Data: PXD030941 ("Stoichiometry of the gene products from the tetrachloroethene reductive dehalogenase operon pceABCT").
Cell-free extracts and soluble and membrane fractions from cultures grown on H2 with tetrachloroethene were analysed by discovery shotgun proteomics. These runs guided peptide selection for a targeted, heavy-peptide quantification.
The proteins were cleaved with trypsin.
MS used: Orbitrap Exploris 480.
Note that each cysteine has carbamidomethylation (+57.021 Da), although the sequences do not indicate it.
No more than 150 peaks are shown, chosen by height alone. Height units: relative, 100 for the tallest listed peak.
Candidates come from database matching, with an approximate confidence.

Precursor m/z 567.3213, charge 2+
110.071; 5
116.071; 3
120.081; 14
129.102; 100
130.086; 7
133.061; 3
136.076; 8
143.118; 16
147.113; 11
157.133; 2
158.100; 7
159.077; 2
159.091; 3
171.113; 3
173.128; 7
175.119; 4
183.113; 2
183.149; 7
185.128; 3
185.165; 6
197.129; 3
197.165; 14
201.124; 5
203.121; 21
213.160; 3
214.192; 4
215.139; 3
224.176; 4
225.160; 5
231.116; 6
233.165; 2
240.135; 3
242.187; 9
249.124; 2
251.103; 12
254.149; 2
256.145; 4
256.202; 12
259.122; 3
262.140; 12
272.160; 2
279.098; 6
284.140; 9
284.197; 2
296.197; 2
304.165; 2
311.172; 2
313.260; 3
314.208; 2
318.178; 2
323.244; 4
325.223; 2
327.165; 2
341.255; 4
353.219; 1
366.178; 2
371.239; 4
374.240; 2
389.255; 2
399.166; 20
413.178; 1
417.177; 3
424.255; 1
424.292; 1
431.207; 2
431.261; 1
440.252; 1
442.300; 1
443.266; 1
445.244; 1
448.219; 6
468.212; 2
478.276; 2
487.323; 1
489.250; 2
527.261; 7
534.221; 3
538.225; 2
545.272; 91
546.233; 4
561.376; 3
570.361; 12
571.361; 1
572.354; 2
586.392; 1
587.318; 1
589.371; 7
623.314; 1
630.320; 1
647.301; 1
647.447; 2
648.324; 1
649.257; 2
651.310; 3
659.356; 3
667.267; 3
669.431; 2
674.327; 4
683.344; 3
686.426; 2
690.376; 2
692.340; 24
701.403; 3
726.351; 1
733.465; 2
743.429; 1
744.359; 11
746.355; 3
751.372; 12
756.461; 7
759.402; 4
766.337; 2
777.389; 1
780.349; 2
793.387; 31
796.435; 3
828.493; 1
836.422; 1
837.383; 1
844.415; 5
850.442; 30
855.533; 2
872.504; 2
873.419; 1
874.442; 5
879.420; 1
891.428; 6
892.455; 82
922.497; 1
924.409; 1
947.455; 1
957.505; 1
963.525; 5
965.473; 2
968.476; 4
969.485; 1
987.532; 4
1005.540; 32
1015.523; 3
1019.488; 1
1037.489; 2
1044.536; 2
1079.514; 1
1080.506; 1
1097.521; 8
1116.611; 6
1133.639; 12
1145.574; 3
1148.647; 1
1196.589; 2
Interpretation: KIVTFPWDK - very high
PTMs: none | Formula: C56H84N12O13 | Share of listed intensity explained: 59% | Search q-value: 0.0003 | Stretches of unproven order: none
Ion assignments:
m/z 120.081: F immonium
m/z 129.102: y1-H2O
m/z 130.086: y1-NH3
m/z 147.113: y1
m/z 159.091: W immonium
m/z 173.128: internal VT-CO
m/z 183.113: internal VT-H2O
m/z 185.165: internal IV-CO
m/z 201.124: internal VT
m/z 213.160: internal IV
m/z 214.192: a2
m/z 224.176: b2-H2O
m/z 225.160: b2-NH3
m/z 242.187: b2
m/z 249.124: internal TF
m/z 256.145: internal PW-CO
m/z 262.140: y2
m/z 284.140: internal PW
m/z 296.197: internal IVT-H2O
m/z 313.260: a3
m/z 314.208: internal IVT
m/z 323.244: b3-H2O
m/z 341.255: b3
m/z 399.166: internal PWD
m/z 424.292: b4-H2O
m/z 431.207: internal FPW
m/z 442.300: b4
m/z 445.244: internal VTFP
m/z 448.219: y3
m/z 527.261: y4-H2O
m/z 545.272: y4
m/z 546.233: internal FPWD
m/z 561.376: a5
m/z 589.371: b5
m/z 674.327: y5-H2O
m/z 686.426: b6
m/z 692.340: y5
m/z 793.387: y6
m/z 872.504: b7
m/z 874.442: y7-H2O
m/z 892.455: y7
m/z 987.532: b8
m/z 1005.540: y8
m/z 1133.639: parent